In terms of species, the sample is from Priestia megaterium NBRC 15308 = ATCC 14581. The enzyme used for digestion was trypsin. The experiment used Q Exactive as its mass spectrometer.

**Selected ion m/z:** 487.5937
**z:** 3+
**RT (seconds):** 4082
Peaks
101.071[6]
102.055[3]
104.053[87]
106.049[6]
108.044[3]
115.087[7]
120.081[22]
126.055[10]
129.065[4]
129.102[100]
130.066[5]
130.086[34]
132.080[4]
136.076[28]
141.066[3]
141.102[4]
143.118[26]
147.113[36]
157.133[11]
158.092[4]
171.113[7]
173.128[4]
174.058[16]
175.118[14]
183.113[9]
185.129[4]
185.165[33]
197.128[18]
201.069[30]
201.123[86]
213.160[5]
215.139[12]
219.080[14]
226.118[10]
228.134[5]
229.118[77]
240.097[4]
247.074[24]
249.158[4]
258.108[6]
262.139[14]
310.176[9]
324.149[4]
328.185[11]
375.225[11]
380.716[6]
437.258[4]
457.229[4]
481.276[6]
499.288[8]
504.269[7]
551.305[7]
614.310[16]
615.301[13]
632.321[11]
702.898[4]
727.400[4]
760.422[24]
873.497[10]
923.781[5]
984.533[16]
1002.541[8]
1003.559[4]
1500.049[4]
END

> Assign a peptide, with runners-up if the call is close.
#1 MDLVEIKQELDK - confident

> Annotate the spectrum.
147.113,y1
262.139,y2
375.225,y3
504.269,y4
632.321,y5
760.422,y6
380.716,y6 2+
873.497,y7
437.258,y7 2+
1002.541,y8
551.305,y9 2+
247.074,b2
129.102,y1-H2O
130.086,y1-NH3
614.310,y5-H2O
615.301,y5-NH3
984.533,y8-H2O
219.080,a2
328.185,int DLV
457.229,int DLVE
499.288,int EIKQ
101.071,imm(Q)
102.055,imm(E)
104.053,imm(M)

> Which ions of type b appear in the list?
b2.